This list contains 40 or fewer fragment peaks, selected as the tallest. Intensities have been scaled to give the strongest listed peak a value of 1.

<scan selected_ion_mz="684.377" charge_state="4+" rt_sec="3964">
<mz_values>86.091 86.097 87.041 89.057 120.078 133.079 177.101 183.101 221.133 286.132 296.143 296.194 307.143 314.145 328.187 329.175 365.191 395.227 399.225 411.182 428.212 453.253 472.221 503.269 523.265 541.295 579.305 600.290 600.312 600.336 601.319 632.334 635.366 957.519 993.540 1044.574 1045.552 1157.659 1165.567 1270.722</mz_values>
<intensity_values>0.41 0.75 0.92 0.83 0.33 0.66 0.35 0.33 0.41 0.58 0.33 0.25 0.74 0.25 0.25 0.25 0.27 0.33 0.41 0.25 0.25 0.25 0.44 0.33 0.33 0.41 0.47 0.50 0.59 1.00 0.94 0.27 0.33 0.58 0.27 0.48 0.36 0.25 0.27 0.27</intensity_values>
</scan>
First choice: EALNIAQNLGLDLVLISASAKPPVC[Carbamidomethyl]K (0.90)
PTMs: carbamidomethylation on C25 | Formula: C121H208N32O37S | Monoisotopic mass: 2733.5099 Da | Intensity explained: 29% | Backbone bonds with an ion: 7 of 25 | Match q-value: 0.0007 | From protein: Translation initiation factor IF-3 (infC, A0AAD1DAQ1) | Species: Helicobacter pylori | Order taken from the database: E1-N4, A6-V14, L15-S17, A18-K21, P23-V24, C25-K26
Fragment assignments: 86.097 is imm L/I | 307.143 is y2 | 314.145 is int(AQN) | 328.187 is int(DLV) | 399.225 is int(LGLD) | 411.182 is b4-17 | 428.212 is b4 | 503.269 is y4 | 541.295 is b5 | 600.312 is y5 | 957.519 is y9 | 1270.722 is y12

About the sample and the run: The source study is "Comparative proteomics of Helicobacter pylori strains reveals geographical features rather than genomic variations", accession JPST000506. Experimental condition: organism: Helicobacter pylori. The sample was digested using trypsin.